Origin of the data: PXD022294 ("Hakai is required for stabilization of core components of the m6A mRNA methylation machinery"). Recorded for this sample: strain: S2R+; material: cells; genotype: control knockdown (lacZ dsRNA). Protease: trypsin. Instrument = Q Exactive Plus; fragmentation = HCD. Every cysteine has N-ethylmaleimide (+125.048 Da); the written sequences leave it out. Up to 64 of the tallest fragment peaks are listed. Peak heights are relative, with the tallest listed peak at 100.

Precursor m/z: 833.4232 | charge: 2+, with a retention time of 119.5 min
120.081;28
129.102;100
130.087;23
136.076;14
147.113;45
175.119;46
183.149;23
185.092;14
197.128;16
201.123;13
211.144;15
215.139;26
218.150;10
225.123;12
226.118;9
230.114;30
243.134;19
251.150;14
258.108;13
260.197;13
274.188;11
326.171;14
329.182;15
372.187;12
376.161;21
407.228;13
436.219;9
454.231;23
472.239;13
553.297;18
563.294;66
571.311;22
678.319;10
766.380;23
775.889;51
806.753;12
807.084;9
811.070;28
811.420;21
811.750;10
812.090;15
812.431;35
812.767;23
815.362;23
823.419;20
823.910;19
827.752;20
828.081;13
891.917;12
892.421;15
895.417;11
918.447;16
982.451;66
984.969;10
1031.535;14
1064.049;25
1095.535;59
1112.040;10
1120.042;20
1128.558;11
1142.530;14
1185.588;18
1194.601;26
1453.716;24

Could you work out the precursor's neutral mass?
In daltons, 1664.832, from (m/z − 1.00728) × 2.

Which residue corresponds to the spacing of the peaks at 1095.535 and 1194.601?
The distance between the peaks is 99.066, which fits the residue mass of valine (V), 99.068.

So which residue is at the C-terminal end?
Lysine, K.

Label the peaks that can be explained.
ion	m/z
y1	147.113
y2	218.150
y7	766.380
y8	895.417
y9	982.451
y10	1095.535
y11	1194.601
b2	243.134
b4	472.239
b5	571.311
y1-H2O	129.102
y1-NH3	130.087
y2-NH3	201.123
y9-CH4SO	918.447
y10-CH4SO	1031.535
b2-H2O	225.123
b3-H2O	326.171
b4-H2O	454.231
b5-H2O	553.297
a2	215.139
TQV internal	329.182

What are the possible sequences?
1. ELTQVLSESNM[+15.9949]SLAK, probability 99%

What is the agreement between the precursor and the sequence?
Compared with the calculated m/z (833.4218), the error amounts to +1.6 ppm.

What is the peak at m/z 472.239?
mz=472.239; ion=b4; description=the first 4 residues (ELTQ), charge 1+

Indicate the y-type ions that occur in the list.
y1, y2, y7, y8, y9, y10 and y11.